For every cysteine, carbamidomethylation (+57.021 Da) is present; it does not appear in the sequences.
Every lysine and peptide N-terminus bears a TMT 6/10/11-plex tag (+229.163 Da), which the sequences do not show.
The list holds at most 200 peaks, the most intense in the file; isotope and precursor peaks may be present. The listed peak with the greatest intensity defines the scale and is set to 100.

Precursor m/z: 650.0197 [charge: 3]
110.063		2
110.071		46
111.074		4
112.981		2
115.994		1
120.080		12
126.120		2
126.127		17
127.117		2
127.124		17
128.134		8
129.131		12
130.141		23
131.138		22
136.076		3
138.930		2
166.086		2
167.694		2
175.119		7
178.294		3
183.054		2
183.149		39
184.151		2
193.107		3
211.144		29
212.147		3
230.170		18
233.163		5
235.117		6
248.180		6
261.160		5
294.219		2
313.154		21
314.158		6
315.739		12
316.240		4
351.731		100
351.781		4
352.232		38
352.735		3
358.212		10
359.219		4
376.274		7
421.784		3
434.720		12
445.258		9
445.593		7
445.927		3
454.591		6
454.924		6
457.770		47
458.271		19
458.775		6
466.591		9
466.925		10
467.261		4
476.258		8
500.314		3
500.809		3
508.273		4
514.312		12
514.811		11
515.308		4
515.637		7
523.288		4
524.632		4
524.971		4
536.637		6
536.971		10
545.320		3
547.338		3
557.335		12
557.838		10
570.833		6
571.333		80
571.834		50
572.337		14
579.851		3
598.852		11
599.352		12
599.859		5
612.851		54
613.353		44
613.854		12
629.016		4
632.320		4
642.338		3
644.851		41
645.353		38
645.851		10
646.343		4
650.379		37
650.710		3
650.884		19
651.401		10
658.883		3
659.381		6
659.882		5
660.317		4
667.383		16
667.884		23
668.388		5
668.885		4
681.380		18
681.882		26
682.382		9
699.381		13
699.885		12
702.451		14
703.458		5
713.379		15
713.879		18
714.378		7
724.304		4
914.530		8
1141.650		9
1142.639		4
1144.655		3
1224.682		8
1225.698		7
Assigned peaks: 166.09 (y1); 313.15 (y2); 523.29 (y4); 294.22 (b1++); 702.45 (b2); 351.73 (b2++); 914.53 (b4); 457.77 (b4++); 514.31 (b5++); 1141.65 (b6); 571.33 (b6++); 644.85 (b7++); 713.38 (b8++); 183.15 (PL-CO internal); 211.14 (PL internal); 233.16 (LF-CO internal); 235.12 (HP internal); 261.16 (LF internal); 358.21 (PLF internal); 724.30 (PDINM[+15.9949]H internal); 110.07 (immonium H); 120.08 (immonium F); 230.17 (tag ion); 126.12 (reporter); 126.13 (reporter); 127.12 (reporter); 128.13 (reporter); 129.13 (reporter); 130.14 (reporter); 131.14 (reporter); 111.07 (immonium H isotope); 184.15 (PL-CO internal isotope); 212.15 (PL internal isotope); 314.16 (y2 isotope); 352.23 (b2++ isotope); 352.74 (b2++ 2nd isotope); 359.22 (PLF internal isotope); 458.27 (b4++ isotope); 458.78 (b4++ 2nd isotope); 514.81 (b5++ isotope); 515.31 (b5++ 2nd isotope); 571.83 (b6++ isotope); 572.34 (b6++ 2nd isotope); 645.35 (b7++ isotope); 645.85 (b7++ 2nd isotope); 703.46 (b2 isotope); 713.88 (b8++ isotope); 714.38 (b8++ 2nd isotope)
Putative peptide: KDPDINM[+15.9949]HPLFF, probability 99%
Elemental formula: C85[13C]8H140N18[15N]2O23S; Calculated monoisotopic mass: 1947.0330 Da; Mass error: +2.2 ppm; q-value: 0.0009; Source protein: Acyl-CoA (8-3)-desaturase (Fads1, Q920L1); Residues: 231-242; Cleavage: one end was not made by the enzyme

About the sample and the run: Organisms in this study: Homo sapiens and Mus musculus. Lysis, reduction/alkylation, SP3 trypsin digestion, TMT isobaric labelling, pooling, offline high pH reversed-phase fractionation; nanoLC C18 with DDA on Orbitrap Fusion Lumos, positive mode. The enzyme used for digestion was trypsin. The fragmentation method was HCD.